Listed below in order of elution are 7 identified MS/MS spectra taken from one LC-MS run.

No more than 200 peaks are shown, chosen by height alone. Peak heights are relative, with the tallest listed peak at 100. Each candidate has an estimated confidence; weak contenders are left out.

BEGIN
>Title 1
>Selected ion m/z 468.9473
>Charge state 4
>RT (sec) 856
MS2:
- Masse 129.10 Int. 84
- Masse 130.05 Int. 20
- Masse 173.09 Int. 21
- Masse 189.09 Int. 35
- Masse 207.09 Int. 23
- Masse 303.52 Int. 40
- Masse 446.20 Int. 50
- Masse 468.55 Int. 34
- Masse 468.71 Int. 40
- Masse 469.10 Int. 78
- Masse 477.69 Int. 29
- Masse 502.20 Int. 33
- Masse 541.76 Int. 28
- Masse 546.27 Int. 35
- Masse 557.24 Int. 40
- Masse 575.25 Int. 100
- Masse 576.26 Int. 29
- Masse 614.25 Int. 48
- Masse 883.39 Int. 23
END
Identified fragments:
189.09	y2-H2O
207.09	y2
446.20	b4
477.69	y9²⁺
557.24	b5-H2O
575.25	b5
576.26	b5 isotope
614.25	y12²⁺
Suggested sequence: KMADEAGSEADHEGTHST
Estimated probability: 90%

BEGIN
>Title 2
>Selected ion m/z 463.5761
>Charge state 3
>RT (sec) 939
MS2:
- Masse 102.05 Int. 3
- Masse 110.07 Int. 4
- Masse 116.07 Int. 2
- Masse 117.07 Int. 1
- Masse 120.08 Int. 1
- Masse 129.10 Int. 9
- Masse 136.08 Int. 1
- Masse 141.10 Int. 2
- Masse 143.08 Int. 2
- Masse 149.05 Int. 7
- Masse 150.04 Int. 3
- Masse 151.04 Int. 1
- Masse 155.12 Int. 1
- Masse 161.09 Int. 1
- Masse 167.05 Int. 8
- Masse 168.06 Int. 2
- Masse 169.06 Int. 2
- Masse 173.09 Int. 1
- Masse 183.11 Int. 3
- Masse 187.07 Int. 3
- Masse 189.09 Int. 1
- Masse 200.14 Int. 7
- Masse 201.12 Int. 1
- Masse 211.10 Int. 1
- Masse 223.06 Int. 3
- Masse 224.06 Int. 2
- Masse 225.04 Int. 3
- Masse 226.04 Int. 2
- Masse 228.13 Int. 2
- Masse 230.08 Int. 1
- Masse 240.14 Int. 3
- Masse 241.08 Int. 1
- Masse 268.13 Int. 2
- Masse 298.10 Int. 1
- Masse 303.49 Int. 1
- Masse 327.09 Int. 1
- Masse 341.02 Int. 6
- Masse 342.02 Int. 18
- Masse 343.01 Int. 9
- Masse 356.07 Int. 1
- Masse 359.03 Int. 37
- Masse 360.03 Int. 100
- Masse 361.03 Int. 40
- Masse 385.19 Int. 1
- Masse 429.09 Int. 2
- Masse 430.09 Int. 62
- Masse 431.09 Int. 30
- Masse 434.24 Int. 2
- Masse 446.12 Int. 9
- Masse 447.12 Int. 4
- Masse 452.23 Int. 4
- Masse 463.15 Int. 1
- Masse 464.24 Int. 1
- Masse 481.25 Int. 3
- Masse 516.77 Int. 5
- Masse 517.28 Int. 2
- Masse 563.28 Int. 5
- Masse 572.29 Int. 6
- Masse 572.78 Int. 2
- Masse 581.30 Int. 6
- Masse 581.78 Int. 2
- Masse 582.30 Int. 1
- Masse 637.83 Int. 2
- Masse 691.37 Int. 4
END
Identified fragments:
102.05	Imm-E
200.14	a2
211.10	b2-NH3
228.13	b2
434.24	y4
481.25	y9²⁺
516.77	y10²⁺
517.28	y10²⁺ isotope
563.28	y5
572.29	y11-H2O²⁺
581.30	y11²⁺
637.83	y12²⁺
691.37	y6
Suggested sequence: NLEAGNVKETRAS
Estimated probability: 90%

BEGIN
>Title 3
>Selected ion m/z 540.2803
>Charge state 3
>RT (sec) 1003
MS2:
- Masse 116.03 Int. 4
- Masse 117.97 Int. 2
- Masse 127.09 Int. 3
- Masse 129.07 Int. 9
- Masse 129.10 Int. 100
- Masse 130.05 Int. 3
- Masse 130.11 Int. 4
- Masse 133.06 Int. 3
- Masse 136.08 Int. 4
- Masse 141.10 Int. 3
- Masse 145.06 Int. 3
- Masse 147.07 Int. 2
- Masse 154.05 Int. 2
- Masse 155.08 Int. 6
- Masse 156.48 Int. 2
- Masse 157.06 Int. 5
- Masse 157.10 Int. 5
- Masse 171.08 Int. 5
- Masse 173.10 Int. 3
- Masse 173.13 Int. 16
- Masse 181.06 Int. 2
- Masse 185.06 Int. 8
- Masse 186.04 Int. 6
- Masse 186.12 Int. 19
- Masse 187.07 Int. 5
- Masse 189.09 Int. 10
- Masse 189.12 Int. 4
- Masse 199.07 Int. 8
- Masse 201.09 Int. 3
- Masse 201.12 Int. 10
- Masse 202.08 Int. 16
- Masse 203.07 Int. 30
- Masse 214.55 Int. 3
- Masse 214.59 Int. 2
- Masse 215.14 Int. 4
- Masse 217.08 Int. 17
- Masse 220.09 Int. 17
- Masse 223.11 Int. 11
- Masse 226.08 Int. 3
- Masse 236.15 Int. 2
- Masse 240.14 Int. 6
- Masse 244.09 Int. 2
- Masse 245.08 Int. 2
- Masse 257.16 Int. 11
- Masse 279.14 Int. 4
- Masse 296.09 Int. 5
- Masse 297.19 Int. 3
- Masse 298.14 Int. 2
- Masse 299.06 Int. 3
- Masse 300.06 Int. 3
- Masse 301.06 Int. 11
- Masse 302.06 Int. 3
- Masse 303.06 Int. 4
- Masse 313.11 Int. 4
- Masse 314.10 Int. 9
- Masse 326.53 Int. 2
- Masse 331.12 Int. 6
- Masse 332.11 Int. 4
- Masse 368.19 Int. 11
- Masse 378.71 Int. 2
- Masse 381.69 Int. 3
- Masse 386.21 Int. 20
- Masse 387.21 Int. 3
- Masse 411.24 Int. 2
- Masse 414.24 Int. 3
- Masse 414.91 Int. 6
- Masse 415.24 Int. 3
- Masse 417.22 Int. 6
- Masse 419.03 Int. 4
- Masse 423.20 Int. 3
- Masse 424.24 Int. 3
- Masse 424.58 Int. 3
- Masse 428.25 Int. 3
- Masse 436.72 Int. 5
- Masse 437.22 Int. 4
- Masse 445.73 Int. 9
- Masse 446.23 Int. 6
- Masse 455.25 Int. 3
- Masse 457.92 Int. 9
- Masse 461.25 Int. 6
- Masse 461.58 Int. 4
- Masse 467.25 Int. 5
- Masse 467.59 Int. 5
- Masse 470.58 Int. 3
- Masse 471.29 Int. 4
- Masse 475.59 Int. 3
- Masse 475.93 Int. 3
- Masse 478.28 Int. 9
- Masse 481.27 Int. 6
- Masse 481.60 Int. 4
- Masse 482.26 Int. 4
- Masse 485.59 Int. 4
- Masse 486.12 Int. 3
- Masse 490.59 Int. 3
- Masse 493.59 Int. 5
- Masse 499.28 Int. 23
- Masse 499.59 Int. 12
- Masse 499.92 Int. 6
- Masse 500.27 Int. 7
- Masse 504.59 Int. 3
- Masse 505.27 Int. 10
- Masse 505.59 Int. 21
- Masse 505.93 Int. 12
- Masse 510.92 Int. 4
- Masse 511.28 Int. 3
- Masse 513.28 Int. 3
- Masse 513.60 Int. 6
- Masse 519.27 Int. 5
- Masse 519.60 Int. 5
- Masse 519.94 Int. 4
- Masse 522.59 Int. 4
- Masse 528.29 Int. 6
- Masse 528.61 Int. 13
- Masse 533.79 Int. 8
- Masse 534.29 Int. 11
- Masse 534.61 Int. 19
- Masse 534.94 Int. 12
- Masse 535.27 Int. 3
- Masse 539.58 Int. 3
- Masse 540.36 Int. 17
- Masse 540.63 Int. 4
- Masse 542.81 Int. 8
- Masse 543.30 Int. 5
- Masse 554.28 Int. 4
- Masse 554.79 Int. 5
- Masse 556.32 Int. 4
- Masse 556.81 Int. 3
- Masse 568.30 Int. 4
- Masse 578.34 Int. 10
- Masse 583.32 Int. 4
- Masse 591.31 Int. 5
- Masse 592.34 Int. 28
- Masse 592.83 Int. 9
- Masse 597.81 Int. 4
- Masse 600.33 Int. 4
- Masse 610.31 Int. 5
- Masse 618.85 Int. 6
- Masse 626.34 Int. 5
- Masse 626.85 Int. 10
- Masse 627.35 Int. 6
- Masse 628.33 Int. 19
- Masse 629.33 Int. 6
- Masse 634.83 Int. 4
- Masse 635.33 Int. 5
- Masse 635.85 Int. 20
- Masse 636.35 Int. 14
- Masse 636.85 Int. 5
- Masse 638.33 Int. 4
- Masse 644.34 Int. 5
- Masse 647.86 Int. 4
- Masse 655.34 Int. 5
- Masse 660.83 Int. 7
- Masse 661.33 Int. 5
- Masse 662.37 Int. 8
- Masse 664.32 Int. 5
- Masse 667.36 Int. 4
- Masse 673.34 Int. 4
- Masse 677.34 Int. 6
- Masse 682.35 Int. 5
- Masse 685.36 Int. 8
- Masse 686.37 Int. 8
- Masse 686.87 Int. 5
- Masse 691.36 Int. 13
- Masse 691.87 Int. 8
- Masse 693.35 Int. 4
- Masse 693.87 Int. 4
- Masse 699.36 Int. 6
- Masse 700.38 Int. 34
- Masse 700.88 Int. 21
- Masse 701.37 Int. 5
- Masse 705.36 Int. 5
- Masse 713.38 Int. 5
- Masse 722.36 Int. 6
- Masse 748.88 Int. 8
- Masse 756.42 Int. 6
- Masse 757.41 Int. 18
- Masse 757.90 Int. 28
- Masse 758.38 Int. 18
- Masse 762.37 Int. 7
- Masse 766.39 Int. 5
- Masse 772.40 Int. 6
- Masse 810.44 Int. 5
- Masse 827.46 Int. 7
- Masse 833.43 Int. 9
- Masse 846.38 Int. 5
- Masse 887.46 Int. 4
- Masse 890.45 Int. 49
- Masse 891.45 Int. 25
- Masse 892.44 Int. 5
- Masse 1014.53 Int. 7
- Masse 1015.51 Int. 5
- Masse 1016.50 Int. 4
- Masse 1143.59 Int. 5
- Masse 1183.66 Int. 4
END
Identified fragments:
129.07	b2
202.08	y2-H2O
203.07	y2-NH3
220.09	y2
240.14	b3-NH3
257.16	b3
331.12	y3-H2O
332.11	y3-NH3
368.19	b4-H2O
378.71	b7²⁺
386.21	b4
387.21	b4 isotope
414.24	b8²⁺
423.20	y8-H2O²⁺
478.28	b9²⁺
482.26	b5-NH3
499.28	b5
500.27	KELE internal
533.79	b10-H2O²⁺
534.29	precursor-H2O³⁺
534.61	precursor-NH3³⁺
534.94	precursor-NH3³⁺ isotope
535.27	precursor-NH3³⁺ 2nd isotope
542.81	b10²⁺
583.32	b11-H2O²⁺
592.34	b11²⁺
600.33	a6
610.31	b6-H2O
626.85	b12-H2O²⁺
627.35	b12-H2O²⁺ isotope
628.33	b6
629.33	b6 isotope
635.85	b12²⁺
636.35	b12²⁺ isotope
636.85	b12²⁺ 2nd isotope
673.34	y12-NH3²⁺
691.36	b13-H2O²⁺
691.87	b13-H2O²⁺ isotope
700.38	b13²⁺
700.88	b13²⁺ isotope
748.88	b14-NH3²⁺
756.42	b7
810.44	b8-NH3
827.46	b8
846.38	y8-NH3
1183.66	b11
Suggested sequence: AGKELEKAKEVSENS
Estimated probability: 99%

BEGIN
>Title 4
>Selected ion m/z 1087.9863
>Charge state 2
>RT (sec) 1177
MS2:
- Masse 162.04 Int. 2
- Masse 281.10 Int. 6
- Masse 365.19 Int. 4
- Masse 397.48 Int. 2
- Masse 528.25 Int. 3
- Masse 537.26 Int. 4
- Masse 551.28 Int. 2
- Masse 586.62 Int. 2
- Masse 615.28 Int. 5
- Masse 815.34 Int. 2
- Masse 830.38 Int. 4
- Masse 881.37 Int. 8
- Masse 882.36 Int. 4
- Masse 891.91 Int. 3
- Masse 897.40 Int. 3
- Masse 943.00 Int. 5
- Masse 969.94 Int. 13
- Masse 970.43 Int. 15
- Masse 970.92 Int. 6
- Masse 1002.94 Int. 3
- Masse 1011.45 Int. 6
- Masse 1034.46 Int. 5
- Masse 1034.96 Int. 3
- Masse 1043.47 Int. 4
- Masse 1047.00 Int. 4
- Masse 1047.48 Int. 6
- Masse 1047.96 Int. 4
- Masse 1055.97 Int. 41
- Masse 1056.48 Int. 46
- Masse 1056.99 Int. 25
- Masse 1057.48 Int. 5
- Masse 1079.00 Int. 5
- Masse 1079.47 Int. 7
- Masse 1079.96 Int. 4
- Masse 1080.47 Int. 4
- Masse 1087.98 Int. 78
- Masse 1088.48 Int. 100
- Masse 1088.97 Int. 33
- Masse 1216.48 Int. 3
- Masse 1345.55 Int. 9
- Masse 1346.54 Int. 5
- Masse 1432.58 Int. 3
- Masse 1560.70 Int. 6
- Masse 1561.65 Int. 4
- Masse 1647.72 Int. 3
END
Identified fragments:
365.19	y3
528.25	y4
551.28	y5-CH4SO
615.28	y5
881.37	b8
897.40	b16-NH3²⁺
969.94	b17²⁺
970.43	b17²⁺ isotope
1034.46	b18-H2O²⁺
1034.96	b18-H2O²⁺ isotope
1043.47	b18²⁺
1079.00	precursor-H2O²⁺
1079.47	precursor-NH3²⁺
1079.96	precursor-NH3²⁺ isotope
1080.47	precursor-NH3²⁺ 2nd isotope
1345.55	b12
1346.54	b12 isotope
1432.58	b13
1560.70	b14
1647.72	b15
Suggested sequence: STSYNRGDSTFESKSYKM(ox)A
Estimated probability: 90%

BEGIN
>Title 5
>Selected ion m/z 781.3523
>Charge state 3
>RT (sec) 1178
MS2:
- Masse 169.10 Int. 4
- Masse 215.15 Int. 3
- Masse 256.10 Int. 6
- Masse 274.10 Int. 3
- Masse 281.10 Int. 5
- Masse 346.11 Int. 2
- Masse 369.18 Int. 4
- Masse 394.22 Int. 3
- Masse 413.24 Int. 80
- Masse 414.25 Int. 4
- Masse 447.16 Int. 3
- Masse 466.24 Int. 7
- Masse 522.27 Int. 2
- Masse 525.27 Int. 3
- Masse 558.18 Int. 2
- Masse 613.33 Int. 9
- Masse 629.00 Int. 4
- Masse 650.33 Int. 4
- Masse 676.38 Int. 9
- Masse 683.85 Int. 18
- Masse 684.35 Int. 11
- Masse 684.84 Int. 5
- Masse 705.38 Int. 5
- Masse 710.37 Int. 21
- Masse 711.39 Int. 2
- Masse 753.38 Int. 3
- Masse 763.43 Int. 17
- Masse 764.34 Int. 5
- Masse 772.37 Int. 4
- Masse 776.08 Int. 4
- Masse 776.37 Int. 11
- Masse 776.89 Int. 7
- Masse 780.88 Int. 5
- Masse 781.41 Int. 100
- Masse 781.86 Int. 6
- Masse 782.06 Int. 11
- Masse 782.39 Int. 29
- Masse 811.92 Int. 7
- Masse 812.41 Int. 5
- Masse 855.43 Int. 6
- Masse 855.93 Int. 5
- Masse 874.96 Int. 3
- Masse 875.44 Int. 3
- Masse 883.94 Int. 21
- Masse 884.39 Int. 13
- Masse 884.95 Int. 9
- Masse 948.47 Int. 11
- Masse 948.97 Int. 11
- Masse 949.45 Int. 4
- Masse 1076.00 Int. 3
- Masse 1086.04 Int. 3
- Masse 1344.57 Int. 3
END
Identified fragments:
346.11	b3
447.16	b4
811.92	y16²⁺
812.41	y16²⁺ isotope
855.43	y17²⁺
855.93	y17²⁺ isotope
883.94	y18²⁺
1076.00	y22-H2O²⁺
Suggested sequence: (ac)-MDGTEGSAGQPGPAERSHRSSVS
Estimated probability: 90%

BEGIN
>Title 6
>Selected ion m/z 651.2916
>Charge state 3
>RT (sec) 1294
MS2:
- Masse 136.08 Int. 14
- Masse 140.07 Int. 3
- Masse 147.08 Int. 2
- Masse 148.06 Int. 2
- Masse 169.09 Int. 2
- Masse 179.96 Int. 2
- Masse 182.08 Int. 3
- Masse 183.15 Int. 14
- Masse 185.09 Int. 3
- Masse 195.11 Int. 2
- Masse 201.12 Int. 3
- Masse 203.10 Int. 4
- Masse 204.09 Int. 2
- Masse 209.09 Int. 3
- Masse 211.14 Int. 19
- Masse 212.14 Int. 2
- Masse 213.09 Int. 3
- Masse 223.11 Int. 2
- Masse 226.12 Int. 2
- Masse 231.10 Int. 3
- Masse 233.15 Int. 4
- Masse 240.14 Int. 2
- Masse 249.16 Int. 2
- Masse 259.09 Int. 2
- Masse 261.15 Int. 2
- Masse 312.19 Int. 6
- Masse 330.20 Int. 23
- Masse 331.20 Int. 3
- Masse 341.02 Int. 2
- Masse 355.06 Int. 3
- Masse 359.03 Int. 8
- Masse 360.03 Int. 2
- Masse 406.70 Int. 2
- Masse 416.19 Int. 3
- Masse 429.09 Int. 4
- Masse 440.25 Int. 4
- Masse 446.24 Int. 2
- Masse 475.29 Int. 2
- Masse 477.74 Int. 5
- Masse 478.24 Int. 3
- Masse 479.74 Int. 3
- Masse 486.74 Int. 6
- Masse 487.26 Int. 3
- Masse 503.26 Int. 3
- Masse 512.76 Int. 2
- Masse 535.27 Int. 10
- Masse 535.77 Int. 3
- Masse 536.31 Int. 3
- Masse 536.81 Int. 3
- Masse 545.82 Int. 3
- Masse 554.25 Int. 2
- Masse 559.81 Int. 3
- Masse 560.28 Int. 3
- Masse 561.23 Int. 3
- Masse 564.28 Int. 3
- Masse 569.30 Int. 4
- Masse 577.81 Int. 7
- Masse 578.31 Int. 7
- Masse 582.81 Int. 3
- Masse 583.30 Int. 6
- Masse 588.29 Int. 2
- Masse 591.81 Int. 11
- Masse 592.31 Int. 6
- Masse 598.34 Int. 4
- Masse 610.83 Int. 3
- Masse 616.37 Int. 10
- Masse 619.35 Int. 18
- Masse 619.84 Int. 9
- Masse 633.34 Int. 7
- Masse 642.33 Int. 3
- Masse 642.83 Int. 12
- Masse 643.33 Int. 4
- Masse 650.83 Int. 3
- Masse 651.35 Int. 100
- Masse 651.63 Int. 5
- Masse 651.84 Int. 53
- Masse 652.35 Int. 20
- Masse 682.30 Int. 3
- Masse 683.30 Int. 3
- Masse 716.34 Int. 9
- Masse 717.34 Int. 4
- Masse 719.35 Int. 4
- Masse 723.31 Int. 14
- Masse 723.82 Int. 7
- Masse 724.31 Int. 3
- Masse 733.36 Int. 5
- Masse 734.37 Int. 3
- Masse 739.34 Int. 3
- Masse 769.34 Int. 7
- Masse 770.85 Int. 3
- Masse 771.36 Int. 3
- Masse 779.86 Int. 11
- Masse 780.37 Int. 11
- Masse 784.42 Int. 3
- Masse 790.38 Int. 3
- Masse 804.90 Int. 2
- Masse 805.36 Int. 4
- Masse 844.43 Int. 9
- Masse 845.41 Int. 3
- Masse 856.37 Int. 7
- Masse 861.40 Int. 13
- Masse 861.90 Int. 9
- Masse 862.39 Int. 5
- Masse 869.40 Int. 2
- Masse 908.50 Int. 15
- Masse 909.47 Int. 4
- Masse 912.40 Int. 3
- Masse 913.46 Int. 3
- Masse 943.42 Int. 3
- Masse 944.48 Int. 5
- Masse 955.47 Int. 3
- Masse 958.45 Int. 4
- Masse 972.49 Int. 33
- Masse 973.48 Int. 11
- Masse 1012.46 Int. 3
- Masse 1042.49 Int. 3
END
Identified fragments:
136.08	Imm-Y
182.08	y1
203.10	a2
213.09	b2-H2O
231.10	b2
554.25	y4
682.30	y5
683.30	y5 isotope
723.31	y13²⁺
723.82	y13²⁺ isotope
733.36	b6-NH3
734.37	b6-NH3 isotope
769.34	y6
770.85	y14-H2O²⁺
771.36	y14-NH3²⁺
779.86	y14²⁺
780.37	y14²⁺ isotope
790.38	b7-NH3
856.37	y7
861.40	y15²⁺
861.90	y15²⁺ isotope
943.42	y8
Suggested sequence: ETYLSRGDSSSSQRTDY
Estimated probability: 99%

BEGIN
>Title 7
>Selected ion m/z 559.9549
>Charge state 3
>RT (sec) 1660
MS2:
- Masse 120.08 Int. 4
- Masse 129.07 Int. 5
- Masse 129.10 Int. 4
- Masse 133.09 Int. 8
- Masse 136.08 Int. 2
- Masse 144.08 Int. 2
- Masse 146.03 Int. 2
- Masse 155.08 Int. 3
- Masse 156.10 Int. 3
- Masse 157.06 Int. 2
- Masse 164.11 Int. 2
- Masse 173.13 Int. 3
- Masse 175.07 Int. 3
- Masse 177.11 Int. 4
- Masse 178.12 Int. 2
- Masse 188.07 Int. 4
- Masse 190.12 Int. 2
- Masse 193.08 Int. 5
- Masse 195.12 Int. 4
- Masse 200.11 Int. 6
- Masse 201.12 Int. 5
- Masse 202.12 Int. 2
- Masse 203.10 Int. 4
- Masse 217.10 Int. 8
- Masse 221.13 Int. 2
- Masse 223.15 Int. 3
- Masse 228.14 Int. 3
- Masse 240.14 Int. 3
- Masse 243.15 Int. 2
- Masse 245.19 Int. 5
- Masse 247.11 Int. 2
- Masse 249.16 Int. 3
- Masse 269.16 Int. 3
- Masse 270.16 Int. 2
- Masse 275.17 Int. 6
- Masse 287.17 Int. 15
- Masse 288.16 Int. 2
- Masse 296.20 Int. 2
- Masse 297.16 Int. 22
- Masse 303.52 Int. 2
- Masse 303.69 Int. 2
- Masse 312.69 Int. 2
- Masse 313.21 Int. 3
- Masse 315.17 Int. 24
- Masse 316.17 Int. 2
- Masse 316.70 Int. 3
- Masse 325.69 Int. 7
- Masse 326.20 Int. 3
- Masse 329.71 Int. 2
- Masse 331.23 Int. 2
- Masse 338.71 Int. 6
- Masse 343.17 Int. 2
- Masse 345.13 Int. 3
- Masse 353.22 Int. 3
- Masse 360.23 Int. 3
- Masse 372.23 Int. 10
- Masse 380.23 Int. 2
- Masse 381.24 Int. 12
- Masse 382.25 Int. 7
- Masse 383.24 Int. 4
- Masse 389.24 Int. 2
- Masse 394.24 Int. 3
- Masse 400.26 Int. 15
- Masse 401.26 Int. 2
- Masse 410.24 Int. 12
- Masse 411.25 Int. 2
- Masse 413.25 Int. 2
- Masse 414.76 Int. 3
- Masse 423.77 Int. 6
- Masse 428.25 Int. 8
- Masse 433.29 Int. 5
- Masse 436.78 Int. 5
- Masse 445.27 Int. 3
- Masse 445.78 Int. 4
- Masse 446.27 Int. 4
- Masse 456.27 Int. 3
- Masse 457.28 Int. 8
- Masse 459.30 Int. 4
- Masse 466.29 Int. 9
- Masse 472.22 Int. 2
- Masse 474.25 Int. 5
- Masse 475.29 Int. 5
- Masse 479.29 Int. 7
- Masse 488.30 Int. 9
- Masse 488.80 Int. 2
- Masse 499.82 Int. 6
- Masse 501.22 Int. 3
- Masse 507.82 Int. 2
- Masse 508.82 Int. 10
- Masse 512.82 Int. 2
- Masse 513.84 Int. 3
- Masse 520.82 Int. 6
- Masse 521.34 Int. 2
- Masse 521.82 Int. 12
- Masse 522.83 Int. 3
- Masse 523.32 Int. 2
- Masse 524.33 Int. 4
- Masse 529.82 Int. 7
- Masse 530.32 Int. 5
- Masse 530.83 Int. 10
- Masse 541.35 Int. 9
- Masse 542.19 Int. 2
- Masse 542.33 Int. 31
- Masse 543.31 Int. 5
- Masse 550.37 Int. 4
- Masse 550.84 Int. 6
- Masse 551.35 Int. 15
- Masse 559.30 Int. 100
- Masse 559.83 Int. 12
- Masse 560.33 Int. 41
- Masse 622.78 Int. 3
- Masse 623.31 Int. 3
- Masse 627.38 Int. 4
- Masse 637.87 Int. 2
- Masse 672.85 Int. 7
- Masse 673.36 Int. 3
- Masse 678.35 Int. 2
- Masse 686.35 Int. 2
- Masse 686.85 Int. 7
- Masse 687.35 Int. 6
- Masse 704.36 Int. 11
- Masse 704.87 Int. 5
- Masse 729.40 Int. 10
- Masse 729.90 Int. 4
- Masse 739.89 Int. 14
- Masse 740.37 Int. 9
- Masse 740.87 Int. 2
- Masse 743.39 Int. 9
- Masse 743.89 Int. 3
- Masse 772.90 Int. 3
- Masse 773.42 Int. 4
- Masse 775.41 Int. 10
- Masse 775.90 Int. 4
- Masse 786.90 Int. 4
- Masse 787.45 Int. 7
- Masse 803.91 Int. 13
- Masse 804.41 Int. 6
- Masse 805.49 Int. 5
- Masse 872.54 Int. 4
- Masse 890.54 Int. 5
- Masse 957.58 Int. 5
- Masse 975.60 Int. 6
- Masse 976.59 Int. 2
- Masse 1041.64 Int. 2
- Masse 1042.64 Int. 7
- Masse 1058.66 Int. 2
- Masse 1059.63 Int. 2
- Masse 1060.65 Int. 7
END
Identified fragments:
120.08	Imm-F
129.07	b2
175.07	y2-H2O
193.08	y2
200.11	b3
686.85	b14²⁺
687.35	b14²⁺ isotope
704.36	y13²⁺
739.89	y14²⁺
743.39	b15²⁺
743.89	b15²⁺ isotope
775.41	y15²⁺
775.90	y15²⁺ isotope
786.90	b16²⁺
803.91	y16²⁺
804.41	y16²⁺ isotope
Suggested sequence: AGAAGSRMNFRPGVLSS
Estimated probability: 90%

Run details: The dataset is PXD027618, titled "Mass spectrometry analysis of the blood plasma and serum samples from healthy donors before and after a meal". The biological material was derived from Homo sapiens. Recorded for this sample: material: blood serum; clinical group: healthy; extract: endogenous peptides (below 10 kDa ultrafiltrate, C18 desalted). Digestion: none; peptides measured without protease treatment. The experiment used Q Exactive HF as its mass spectrometer.